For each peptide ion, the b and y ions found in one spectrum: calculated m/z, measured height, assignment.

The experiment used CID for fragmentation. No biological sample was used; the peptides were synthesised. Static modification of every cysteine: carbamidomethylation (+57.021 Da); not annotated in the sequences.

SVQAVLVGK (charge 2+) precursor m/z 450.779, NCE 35
147.113 1 y1
187.108 34 b2
204.134 14 y2
208.647 1 y4²⁺
258.181 1 y5²⁺
293.700 1 y6²⁺
303.203 13 y3
315.166 18 b3
357.729 87 y7²⁺
386.203 9 b4
407.263 2 y8²⁺
416.287 16 y4
485.272 10 b5
515.355 12 y5
586.392 39 y6
598.356 9 b6
697.424 15 b7
714.451 100 y7
754.446 2 b8
813.519 1 y8

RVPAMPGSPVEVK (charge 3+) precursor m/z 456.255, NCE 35
147.113 1 y1
188.116 1 y3²⁺
212.637 1 b4²⁺
246.181 2 y2
256.177 1 b2
278.157 8 b5²⁺
286.176 3 y5²⁺
326.684 5 b6²⁺
329.692 1 y6²⁺
355.194 2 b7²⁺
358.203 1 y7²⁺
375.224 1 y3
398.710 10 b8²⁺
406.729 100 y8²⁺
424.267 28 b4
447.237 4 b9²⁺
472.250 1 y9²⁺
474.292 1 y4
496.771 1 b10²⁺
555.307 78 b5
556.294 23 y11²⁺
561.292 2 b11²⁺
571.345 8 y5
605.829 1 y12²⁺
610.826 2 b12²⁺
652.360 1 b6
658.377 2 y6
709.381 1 b7
715.398 5 y7
796.413 1 b8
812.451 20 y8

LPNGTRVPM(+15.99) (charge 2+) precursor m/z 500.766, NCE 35
166.053 17 y1
211.144 3 b2
263.106 12 y2
310.165 4 y5²⁺
320.182 1 b6²⁺
325.187 3 b3
362.174 5 y3
382.208 9 b4
395.697 2 y7²⁺
418.243 27 b8²⁺
483.256 100 b5
518.276 2 y4
619.323 2 y5
639.357 5 b6
676.345 6 y6
738.426 10 b7
790.388 2 y7
835.478 16 b8
887.440 2 y8

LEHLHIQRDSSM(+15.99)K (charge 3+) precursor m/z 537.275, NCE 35
191.094 1 y3²⁺
234.610 6 y4²⁺
243.134 8 b2
247.142 1 b4²⁺
292.123 2 y5²⁺
294.148 1 y2
370.174 4 y6²⁺
372.214 2 b6²⁺
380.193 34 b3
381.180 6 y3
434.203 9 y7²⁺
436.243 3 b7²⁺
468.212 10 y4
490.745 15 y8²⁺
493.277 31 b4
514.293 13 b8²⁺
559.275 51 y9²⁺
571.807 19 b9²⁺
583.239 3 y5
615.817 45 y10²⁺
630.336 8 b5
658.839 3 b11²⁺
684.346 100 y11²⁺
732.357 28 b12²⁺
743.420 4 b6
748.867 25 y12²⁺
867.399 2 y7
871.478 2 b7
980.483 1 y8
1027.580 1 b8
1117.542 1 y9
1229.639 1 b10
1230.626 1 y10

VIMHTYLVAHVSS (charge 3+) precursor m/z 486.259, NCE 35
193.082 1 y2
213.160 10 b2
215.108 1 y4²⁺
241.133 1 b4²⁺
291.657 1 b5²⁺
292.150 4 y3
300.161 7 y6²⁺
344.200 12 b3
356.703 8 y7²⁺
373.189 5 b6²⁺
429.209 3 y4
429.731 27 b7²⁺
438.235 2 y8²⁺
479.265 1 b8²⁺
481.259 1 b4
500.246 19 y5
557.288 2 y10²⁺
582.307 1 b5
583.313 7 b10²⁺
599.315 54 y6
622.808 100 y11²⁺
632.847 7 b11²⁺
676.363 82 b12²⁺
679.350 17 y12²⁺
712.399 9 y7
745.370 12 b6
858.454 10 b7
875.462 1 y8
957.523 1 b8
976.510 1 y9
1028.560 1 b9
1113.569 1 y10

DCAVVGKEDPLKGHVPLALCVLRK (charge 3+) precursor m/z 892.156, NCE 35
258.187 1 y4²⁺
276.065 2 b2
303.214 1 y2
338.202 1 y5²⁺
347.102 9 b3
416.298 1 y3
430.203 2 b8²⁺
430.263 2 y7²⁺
446.170 9 b4
515.366 1 y4
535.331 4 y9²⁺
536.242 2 b10²⁺
545.239 5 b5
584.865 2 y10²⁺
602.260 1 b6
653.395 1 y11²⁺
675.397 3 y5
681.906 6 y12²⁺
685.343 3 b13²⁺
730.355 2 b7
745.953 7 y13²⁺
753.872 9 b14²⁺
788.481 6 y6
802.495 2 y14²⁺
803.406 65 b15²⁺
851.021 68 y15²⁺
851.933 14 b16²⁺
859.398 11 b8
859.518 11 y7
908.475 5 b17²⁺
908.535 5 y16²⁺
943.993 4 b18²⁺
973.056 6 y17²⁺
974.425 37 b9
1000.535 7 b19²⁺
1037.104 3 y18²⁺
1069.655 100 y9
1071.478 18 b10
1080.551 3 b20²⁺
1115.149 30 y20²⁺
1130.085 2 b21²⁺
1164.683 8 y21²⁺
1168.724 8 y10
1184.562 4 b11
1186.627 3 b22²⁺
1200.201 6 y22²⁺
1264.677 3 b23²⁺
1280.217 1 y23²⁺
1305.782 2 y11
1312.657 4 b12
1362.804 4 y12
1369.678 1 b13
1490.899 1 y13
1506.737 1 b14
1605.805 1 b15
1701.036 1 y15
1702.858 1 b16
1815.942 1 b17
1816.063 1 y16
1945.105 1 y17

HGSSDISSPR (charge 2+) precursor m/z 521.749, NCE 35
175.119 18 y1
195.088 49 b2
272.172 8 y2
282.120 12 b3
299.135 2 b6²⁺
359.204 13 y3
369.152 6 b4
381.193 7 y7²⁺
424.709 12 y8²⁺
446.236 30 y4
453.220 5 y9²⁺
484.179 59 b5
559.320 84 y5
597.263 18 b6
674.347 16 y6
684.295 18 b7
761.379 31 y7
771.327 12 b8
848.411 67 y8
868.380 15 b9
905.432 100 y9

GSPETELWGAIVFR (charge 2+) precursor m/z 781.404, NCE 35
242.114 1 b3
322.187 10 y2
371.156 1 b4
421.256 23 y3
424.742 1 y7²⁺
472.204 2 b5
481.285 1 y8²⁺
534.340 17 y4
545.806 1 y9²⁺
596.330 1 y10²⁺
601.246 5 b6
605.377 12 y5
662.398 53 y6
709.377 100 y12²⁺
714.330 15 b7
752.893 3 y13²⁺
848.478 41 y7
900.410 28 b8
957.431 7 b9
961.562 16 y8
1028.468 12 b10
1090.604 8 y9
1141.552 19 b11
1191.652 7 y10
1240.621 11 b12
1320.695 1 y11
1387.689 4 b13
1417.747 1 y12

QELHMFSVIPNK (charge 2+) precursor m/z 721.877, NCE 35
258.108 3 b2
261.156 5 y2
329.200 1 y6²⁺
358.208 100 y3
371.193 5 b3
393.684 1 b6²⁺
402.734 1 y7²⁺
437.200 1 b7²⁺
468.255 1 y8²⁺
471.293 20 y4
508.251 5 b4
536.784 6 y9²⁺
543.276 4 b9²⁺
570.361 5 y5
593.326 22 y10²⁺
639.292 10 b5
648.824 3 b11²⁺
657.393 20 y6
786.360 7 b6
804.461 24 y7
873.392 3 b7
935.502 22 y8
972.461 14 b8
1072.561 18 y9
1085.545 70 b9
1182.598 3 b10
1185.645 9 y10
1296.641 3 b11
1314.688 1 y11

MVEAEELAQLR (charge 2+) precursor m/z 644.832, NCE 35
231.116 21 b2
288.203 38 y2
360.159 16 b3
365.216 1 y6²⁺
416.262 78 y3
431.196 20 b4
465.256 1 y8²⁺
487.299 100 y4
529.777 33 y9²⁺
560.238 21 b5
579.312 21 y10²⁺
600.383 46 y5
689.281 23 b6
729.425 56 y6
802.365 54 b7
858.468 45 y7
873.402 53 b8
929.505 50 y8
1001.461 32 b9
1058.548 71 y9
1114.545 29 b10
1157.616 3 y10